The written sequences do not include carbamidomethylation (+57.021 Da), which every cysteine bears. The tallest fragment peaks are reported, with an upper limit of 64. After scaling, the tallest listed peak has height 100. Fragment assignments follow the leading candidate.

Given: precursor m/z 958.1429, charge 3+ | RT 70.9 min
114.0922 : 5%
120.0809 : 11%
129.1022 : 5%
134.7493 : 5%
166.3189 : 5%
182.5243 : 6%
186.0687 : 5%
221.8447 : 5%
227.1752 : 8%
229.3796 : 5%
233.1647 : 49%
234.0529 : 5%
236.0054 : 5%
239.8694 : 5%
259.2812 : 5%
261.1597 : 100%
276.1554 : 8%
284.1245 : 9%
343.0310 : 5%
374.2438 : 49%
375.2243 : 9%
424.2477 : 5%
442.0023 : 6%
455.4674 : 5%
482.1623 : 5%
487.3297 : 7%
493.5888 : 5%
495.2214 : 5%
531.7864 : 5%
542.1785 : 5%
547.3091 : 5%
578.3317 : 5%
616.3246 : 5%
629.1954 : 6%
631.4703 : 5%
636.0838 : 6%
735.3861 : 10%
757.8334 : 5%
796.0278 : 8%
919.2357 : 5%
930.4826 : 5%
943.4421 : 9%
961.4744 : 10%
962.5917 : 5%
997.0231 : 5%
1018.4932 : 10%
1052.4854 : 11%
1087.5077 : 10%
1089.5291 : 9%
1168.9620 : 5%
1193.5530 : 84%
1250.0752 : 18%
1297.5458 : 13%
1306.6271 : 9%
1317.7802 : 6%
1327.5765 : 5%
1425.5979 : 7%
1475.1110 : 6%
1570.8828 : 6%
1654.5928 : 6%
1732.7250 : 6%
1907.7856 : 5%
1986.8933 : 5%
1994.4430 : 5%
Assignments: y2 +EK = 276.1554, y3 +V = 375.2243, y5 +TA = 547.3091, y7 +TS = 735.3861, y9 +PE = 961.4744, y10 +G = 1018.4932, y11 +A = 1089.5291, y21^2+ = 1087.5077, y23^2+ +PD = 1193.5530, y24^2+ +L = 1250.0752, y25^2+ +I = 1306.6271, b2 +FL = 261.1597, b3 +I = 374.2438, b4 +L = 487.3297, y1-H2O = 129.1022, y6-H2O = 616.3246, y18-NH3^2+ = 943.4421, a2 = 233.1647, internal-LI = 227.1752, internal-PDA = 284.1245, imm. F = 120.0809
Potential peptides:
1. FLILPDAEAQLDREGDAGPETSTAVEK	85%
2. FLLLPDAEAQLDREGDAGPETSTAVEK	5%
Elemental formula: C124H198N32O46; Precursor mass error: -2.4 ppm; Intensity explained: 64%; Bonds covered: 11 of 26; Observed mass: 2871.407 Da; Order not shown by the fragments: F1-L2, P5-D6, A7-D16, P19-E20, T21-S22, T23-A24, E26-K27

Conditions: The material is from Homo sapiens. Sample conditions: clinical group: histologically normal; time: adult; material: spinal cord; extract: basic reversed-phase peptide fractionation; method: basic reversed-phase fractionation, LTQ Orbitrap Elite; fraction: 16. Peptides were fragmented with HCD.